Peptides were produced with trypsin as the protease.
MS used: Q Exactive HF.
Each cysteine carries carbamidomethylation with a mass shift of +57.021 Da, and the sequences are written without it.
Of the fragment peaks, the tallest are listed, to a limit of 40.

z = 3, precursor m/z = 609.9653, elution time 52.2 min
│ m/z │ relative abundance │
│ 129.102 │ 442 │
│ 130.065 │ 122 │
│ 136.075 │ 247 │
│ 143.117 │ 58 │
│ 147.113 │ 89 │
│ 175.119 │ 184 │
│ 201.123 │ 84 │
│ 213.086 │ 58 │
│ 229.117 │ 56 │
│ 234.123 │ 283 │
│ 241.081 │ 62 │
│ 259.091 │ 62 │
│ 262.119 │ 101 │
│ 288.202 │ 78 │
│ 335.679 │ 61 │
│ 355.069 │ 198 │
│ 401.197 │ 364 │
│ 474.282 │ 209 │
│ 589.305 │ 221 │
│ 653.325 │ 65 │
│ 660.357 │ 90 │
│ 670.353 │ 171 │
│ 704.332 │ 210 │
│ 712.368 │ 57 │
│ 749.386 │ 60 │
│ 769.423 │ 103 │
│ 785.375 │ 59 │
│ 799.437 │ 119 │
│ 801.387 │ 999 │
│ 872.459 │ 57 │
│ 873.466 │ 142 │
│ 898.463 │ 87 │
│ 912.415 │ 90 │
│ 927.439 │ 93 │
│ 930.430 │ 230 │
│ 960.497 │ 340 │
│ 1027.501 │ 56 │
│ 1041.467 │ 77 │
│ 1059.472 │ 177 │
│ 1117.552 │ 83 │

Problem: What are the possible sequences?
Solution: IKNGEQVEEPDDWLR (confident, 98%)

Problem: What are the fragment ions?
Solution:
175.119	y1
288.202	y2
474.282	y3
589.305	y4
704.332	y5
801.387	y6
401.197	y6(2+)
930.430	y7
1059.472	y8
670.353	b6
335.679	b6(2+)
769.423	b7
898.463	b8
1027.501	b9
912.415	y7-H2O
1041.467	y8-H2O
653.325	b6-NH3
201.123	int VE-CO
213.086	int PD
229.117	int VE
241.081	int EE-H2O
259.091	int EE

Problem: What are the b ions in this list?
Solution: b6, b7, b8 and b9.

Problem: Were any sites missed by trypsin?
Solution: The chain stayed uncut after K2, which makes 1.

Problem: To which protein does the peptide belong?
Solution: Alpha-1,4 glucan phosphorylase (100117812, A0A7M7H8P1), residues 171 to 185.